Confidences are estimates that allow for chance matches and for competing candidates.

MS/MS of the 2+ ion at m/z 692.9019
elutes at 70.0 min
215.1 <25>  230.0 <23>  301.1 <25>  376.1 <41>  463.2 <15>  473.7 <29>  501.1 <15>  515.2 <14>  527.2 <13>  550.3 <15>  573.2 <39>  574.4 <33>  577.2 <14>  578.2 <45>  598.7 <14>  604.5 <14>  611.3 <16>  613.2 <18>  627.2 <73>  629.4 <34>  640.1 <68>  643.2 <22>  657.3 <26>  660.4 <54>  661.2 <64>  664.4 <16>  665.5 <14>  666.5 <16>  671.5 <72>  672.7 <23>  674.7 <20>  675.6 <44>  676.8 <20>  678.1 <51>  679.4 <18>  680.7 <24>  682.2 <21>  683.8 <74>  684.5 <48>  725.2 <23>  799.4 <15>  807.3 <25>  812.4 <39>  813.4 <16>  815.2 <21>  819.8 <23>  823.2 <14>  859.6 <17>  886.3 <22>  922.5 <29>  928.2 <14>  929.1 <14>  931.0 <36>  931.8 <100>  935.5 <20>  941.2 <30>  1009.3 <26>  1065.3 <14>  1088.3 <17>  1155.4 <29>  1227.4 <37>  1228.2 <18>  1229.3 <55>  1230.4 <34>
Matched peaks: 376.1: y(1)+ +K[TMT6plex] | 660.4: y(4)+ +GNI | 807.3: y(5)+ +F | 935.5: y(6)+ +Q | 578.2: b(3)+ +[TMT6plex]-GYQ | 725.2: b(4)+ +F | 1009.3: b(7)+ +GNI | 643.2: y(4)-NH3+ | 550.3: a(3)+ | 683.8: precursor-H2O++
Sequence: [TMT6plex]-GYQFGNIK[TMT6plex] [0.98]
Modified residues: a TMT 6/10/11-plex tag on the N-terminus and a TMT 6/10/11-plex tag on K8
Chemical formula: C59[13C]8H103N13[15N]2O16
Explained intensity: 18%
Cleavages seen: 4 of 7
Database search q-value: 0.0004
Protein: Pyrethroid hydrolase Ces2e (Ces2e, Q8BK48)
Species: Mus musculus
Precursor neutral mass: 1383.789 Da
Peptide ends: one end was not made by the enzyme
Order taken from the database: G1-Y2, G5-I7

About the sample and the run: The sample derives from Mus musculus. The sample: material: jejunal tissue. Proteins were digested with trypsin. The instrument was Orbitrap Fusion Lumos, and the fragmentation method was CID. Fragment masses are of low resolution, good to about 0.5 m/z.